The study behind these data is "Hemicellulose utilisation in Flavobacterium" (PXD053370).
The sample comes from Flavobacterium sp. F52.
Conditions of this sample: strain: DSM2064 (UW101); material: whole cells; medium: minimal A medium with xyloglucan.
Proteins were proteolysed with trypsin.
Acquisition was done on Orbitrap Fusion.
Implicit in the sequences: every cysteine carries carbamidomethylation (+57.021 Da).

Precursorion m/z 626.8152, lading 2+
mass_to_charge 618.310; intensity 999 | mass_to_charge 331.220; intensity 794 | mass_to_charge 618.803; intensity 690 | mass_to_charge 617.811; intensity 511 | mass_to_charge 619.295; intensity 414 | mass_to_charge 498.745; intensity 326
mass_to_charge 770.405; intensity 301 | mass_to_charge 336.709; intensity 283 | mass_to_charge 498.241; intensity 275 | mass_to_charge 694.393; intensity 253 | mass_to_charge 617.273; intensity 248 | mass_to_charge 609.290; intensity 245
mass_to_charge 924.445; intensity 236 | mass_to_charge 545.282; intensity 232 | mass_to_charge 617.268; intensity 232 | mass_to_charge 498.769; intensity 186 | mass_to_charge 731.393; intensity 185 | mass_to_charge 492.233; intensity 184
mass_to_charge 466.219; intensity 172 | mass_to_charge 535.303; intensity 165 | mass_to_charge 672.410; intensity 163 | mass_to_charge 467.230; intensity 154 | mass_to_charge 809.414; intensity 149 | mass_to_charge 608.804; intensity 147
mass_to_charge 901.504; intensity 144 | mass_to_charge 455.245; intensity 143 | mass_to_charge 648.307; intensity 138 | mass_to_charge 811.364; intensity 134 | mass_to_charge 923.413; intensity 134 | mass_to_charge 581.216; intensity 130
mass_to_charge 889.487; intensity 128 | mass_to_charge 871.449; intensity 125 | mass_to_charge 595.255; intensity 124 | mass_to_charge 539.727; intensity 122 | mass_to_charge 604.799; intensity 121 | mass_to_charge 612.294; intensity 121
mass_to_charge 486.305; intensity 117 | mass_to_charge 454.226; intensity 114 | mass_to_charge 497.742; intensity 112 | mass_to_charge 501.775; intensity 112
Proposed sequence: YSNTDILDRR [good, 90%]
Chemical formula: C52H85N17O19; Monoisotopic mass: 1251.6208 Da; Mass error: -3.9 ppm; Bond coverage: 3 of 9; Precursor neutral mass: 1251.616 Da
Fragment ions: [(331.22, "y2"), (617.81, "precursor-H2O++"), (770.41, "y6-NH3"), (336.71, "y5++"), (545.28, "y9++"), (672.41, "y5"), (581.22, "b5"), (871.45, "y7-NH3")]